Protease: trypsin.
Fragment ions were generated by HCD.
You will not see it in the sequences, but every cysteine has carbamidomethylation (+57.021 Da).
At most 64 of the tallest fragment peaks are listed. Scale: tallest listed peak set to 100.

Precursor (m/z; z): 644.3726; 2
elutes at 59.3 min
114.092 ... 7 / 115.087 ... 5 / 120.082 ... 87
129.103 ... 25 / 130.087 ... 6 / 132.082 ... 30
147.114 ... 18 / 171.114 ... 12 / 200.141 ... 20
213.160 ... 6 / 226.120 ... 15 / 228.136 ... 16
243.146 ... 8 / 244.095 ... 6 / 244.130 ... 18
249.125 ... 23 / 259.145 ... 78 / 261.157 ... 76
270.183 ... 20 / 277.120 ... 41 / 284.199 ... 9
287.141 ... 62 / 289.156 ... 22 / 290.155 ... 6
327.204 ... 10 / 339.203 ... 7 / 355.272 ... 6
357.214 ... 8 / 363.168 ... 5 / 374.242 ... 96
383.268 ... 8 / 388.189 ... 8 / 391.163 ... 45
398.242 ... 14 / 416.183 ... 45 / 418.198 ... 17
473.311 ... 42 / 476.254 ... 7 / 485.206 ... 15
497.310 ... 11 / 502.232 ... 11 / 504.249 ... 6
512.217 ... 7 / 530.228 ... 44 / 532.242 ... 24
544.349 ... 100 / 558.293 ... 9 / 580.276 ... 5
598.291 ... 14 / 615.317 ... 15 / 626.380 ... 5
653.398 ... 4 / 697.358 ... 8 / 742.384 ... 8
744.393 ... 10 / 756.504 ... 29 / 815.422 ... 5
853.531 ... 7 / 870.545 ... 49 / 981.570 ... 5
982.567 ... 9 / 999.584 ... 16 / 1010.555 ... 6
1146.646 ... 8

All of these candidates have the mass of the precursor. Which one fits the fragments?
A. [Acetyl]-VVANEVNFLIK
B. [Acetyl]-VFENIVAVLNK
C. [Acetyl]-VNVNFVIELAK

[Acetyl]-VFENIVAVLNK (B). Matched fragment ions of the b and y series: 2 for A, 13 for B and 2 for C.

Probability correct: 99%
Ions assigned:
114.092: a1
120.082: F immonium
129.103: y1-H2O
130.087: y1-NH3
147.114: y1
171.114: int. VA
200.141: int. NI-CO
213.160: int. IV
228.136: int. NI
243.146: y2-H2O
244.095: int. EN
244.130: y2-NH3
249.125: int. FE-CO
261.157: y2
270.183: int. VAV
277.120: int. FE
284.199: int. IVA
289.156: b2
327.204: int. NIV
357.214: y3-NH3
374.242: y3
383.268: int. IVAV
391.163: int. FEN
398.242: int. NIVA
418.198: b3
473.311: y4
504.249: a4
532.242: b4
544.349: y5
744.393: b6
756.504: y7
870.545: y8
981.570: y9-H2O
982.567: y9-NH3
999.584: y9
1010.555: b9-NH3
1146.646: y10